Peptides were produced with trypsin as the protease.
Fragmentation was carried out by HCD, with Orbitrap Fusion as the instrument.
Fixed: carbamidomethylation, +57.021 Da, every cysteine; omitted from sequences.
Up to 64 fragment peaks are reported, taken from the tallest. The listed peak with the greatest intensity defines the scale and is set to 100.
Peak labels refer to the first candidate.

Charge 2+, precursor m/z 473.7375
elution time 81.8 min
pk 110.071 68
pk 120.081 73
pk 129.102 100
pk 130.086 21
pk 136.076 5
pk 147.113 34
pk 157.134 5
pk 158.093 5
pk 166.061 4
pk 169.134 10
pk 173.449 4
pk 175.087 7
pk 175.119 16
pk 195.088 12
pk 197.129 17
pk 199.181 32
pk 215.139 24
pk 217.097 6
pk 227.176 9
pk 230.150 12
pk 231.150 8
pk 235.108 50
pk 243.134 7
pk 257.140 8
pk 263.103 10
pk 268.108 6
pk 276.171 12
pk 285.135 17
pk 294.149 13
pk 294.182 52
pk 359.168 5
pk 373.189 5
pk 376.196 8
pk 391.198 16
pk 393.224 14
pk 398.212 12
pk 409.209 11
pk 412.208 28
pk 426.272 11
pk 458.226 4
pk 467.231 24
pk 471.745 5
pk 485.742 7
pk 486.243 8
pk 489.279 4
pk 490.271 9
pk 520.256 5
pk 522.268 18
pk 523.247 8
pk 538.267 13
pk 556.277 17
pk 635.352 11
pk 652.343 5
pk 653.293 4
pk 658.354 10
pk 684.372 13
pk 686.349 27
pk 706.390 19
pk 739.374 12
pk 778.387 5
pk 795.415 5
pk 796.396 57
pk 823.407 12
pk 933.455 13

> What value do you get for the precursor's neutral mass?
945.460 Da, from (m/z − 1.00728) × 2.

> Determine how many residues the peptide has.
Number of residues: 7.

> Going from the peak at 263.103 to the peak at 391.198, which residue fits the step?
The gap is 128.095, which matches lysine (K), residue mass 128.095.

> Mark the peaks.
F immonium 120.081, y1-H2O 129.102, y1-NH3 130.086, y1 147.113, a2 235.108, b2 263.103, y2-H2O 276.171, y2 294.182, b3-H2O 373.189, b3 391.198, y3 409.209, b4-H2O 520.256, b4 538.267, y4 556.277, b5 653.293, y5 684.372

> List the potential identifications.
DFKFDFK
ID confidence: 99%

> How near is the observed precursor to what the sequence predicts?
The theoretical m/z is 473.7371, which gives an error of +0.9 ppm.

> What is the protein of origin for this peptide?
Nitroreductase family protein (HMPREF0397_0434, D5RB49), residues 62 to 68.

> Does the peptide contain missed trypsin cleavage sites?
The peptide has 1, after K3.

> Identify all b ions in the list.
b2, b3, b4 and b5.